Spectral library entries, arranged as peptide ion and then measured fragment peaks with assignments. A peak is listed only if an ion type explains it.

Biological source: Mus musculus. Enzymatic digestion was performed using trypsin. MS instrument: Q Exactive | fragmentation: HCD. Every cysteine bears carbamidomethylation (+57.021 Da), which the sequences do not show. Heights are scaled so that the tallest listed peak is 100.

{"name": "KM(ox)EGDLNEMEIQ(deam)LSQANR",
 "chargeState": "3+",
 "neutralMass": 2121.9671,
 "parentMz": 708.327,
 "peakList": [[175.118, 30, "y1"], [201.123, 40, "int. LS"], [215.139, 26, "int. EI-CO"], [216.097, 14, "int. SQ"], [226.082, 14, "int. NE-H2O"], [229.118, 12, "int. DL"], [243.134, 21, "int. EI"], [244.092, 96, "int. NE"], [261.090, 16, "int. EM"], [272.135, 10, "y2-NH3"], [289.162, 11, "y2"], [339.166, 20, "int. LNE-H2O"], [357.176, 64, "int. LNE"], [360.199, 22, "y3"], [467.202, 19, "b8 2+"], [488.256, 24, "y4"], [558.262, 10, "y5-NH3"], [575.289, 100, "y5"], [577.228, 19, "b5"], [688.372, 78, "y6"], [690.315, 19, "b6"], [799.412, 10, "y7-H2O"], [800.393, 9, "y7-NH3"], [804.353, 22, "b7"], [817.414, 99, "y7"], [869.399, 12, "b8-CH4SO"], [916.375, 9, "b8-NH3"], [930.501, 50, "y8"], [933.395, 50, "b8"], [965.938, 13, "b17-H2O 2+"], [1059.542, 34, "y9"], [1064.440, 11, "b9"], [1129.483, 10, "b10-CH4SO"], [1190.580, 10, "y10"], [1193.480, 37, "b10"]]}
ID confidence: very strong, 99%

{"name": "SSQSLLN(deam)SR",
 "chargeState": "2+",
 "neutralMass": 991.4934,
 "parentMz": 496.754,
 "peakList": [[84.045, 18, "immonium Q-NH3"], [86.097, 22, "immonium L/I"], [101.071, 40, "immonium Q"], [112.087, 3, "immonium R-NH3"], [147.076, 17, "a2"], [157.060, 6, "b2-H2O"], [158.092, 3, "y1-NH3"], [173.128, 3, "int. SL-CO"], [175.071, 11, "b2"], [175.119, 11, "y1"], [188.102, 2, "int. SQ-CO"], [198.087, 6, "int. SQ-H2O"], [201.123, 3, "int. SL"], [216.098, 9, "int. SQ"], [244.141, 2, "y2-H2O"], [245.124, 2, "y2-NH3"], [262.151, 100, "y2"], [285.119, 6, "b3-H2O"], [303.130, 3, "b3"], [359.165, 2, "y3-H2O"], [360.150, 3, "y3-NH3"], [372.151, 5, "b4-H2O"], [377.177, 27, "y3"], [390.163, 3, "b4"], [400.716, 8, "y7-H2O 2+"], [490.262, 21, "y4"], [603.346, 11, "y5"], [672.365, 2, "y6-H2O"], [690.377, 21, "y6"], [801.410, 3, "y7-NH3"], [818.434, 4, "y7"]]}
ID confidence: very strong, 99%

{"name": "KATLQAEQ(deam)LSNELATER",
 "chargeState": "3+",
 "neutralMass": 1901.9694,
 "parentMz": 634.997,
 "peakList": [[173.091, 10, "int. AT"], [175.118, 36, "y1"], [183.112, 22, "b2-NH3"], [187.143, 17, "int. TL-CO"], [197.128, 11, "int. TL-H2O"], [200.139, 80, "b2"], [201.086, 16, "int. AE"], [201.122, 11, "int. LS"], [202.081, 12, "int. SN"], [215.139, 11, "int. TL"], [216.097, 8, "int. NE-CO"], [226.081, 9, "int. NE-H2O"], [244.092, 16, "int. NE"], [259.091, 11, "int. EQ(deam)"], [304.161, 8, "y2"], [330.128, 12, "int. AEQ(deam)"], [331.124, 11, "int. SNE"], [405.207, 31, "y3"], [414.269, 12, "b4"], [476.245, 100, "y4"], [542.327, 19, "b5"], [589.329, 81, "y5"], [613.364, 15, "b6"], [657.830, 11, "b12 2+"], [700.360, 10, "y6-H2O"], [718.366, 32, "y6"], [742.407, 20, "b7"], [815.387, 8, "y7-NH3"], [832.413, 43, "y7"], [853.441, 9, "b8-H2O"], [871.449, 58, "b8"], [902.420, 23, "y8-NH3"], [919.445, 54, "y8"], [984.532, 15, "b9"], [1053.551, 9, "b10-H2O"], [1071.563, 9, "b10"]]}
ID confidence: very strong, 99%

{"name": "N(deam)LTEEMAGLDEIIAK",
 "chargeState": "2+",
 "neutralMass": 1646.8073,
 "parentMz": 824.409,
 "peakList": [[129.102, 40, "y1-H2O"], [130.086, 19, "y1-NH3"], [147.112, 30, "y1"], [200.139, 25, "y2-H2O"], [201.123, 100, "a2"], [218.149, 50, "y2"], [229.118, 53, "b2"], [312.155, 46, "b3-H2O"], [330.165, 32, "b3"], [331.233, 31, "y3"], [358.160, 20, "int. LDE"], [360.139, 39, "int. TEE"], [415.181, 28, "int. GLDE"], [441.197, 30, "b4-H2O"], [444.317, 22, "y4"], [570.238, 15, "b5-H2O"], [573.357, 19, "y5"], [688.387, 26, "y6"], [858.490, 73, "y8"], [929.527, 50, "y9"], [1060.567, 35, "y10"], [1189.612, 42, "y11"], [1318.656, 25, "y12"]]}
ID confidence: very strong, 98%